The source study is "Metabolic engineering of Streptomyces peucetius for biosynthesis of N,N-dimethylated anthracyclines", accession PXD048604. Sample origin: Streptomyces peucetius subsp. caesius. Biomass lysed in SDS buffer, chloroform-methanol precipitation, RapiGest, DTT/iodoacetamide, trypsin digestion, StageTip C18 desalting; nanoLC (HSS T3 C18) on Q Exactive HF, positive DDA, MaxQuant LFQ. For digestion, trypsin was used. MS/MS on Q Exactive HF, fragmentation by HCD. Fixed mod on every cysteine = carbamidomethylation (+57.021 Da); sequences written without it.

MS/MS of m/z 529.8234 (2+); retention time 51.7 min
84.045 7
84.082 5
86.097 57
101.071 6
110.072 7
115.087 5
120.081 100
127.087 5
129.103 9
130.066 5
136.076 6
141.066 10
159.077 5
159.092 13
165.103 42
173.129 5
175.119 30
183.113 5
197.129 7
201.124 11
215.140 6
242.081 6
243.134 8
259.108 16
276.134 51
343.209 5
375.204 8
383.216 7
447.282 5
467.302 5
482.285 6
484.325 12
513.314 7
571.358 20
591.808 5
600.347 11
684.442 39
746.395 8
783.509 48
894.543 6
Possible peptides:
1. FQVLSPLVR - confident, 99%
Modified residues: none
Explained intensity: 70%
Neutral mass: 1057.632 Da
Residues the ladder does not order: F1-Q2, P6-V8
Fragment annotation: 84.045 immonium Q-NH3; 86.097 immonium L/I; 101.071 immonium Q; 120.081 immonium F; 173.129 LS-CO internal; 175.119 y1; 183.113 LS-H2O internal; 201.124 LS internal; 259.108 b2-NH3; 276.134 b2; 375.204 b3; 447.282 y8-H2O^2+; 467.302 y4-NH3; 484.325 y4; 571.358 y5; 684.442 y6; 783.509 y7; 894.543 y8-NH3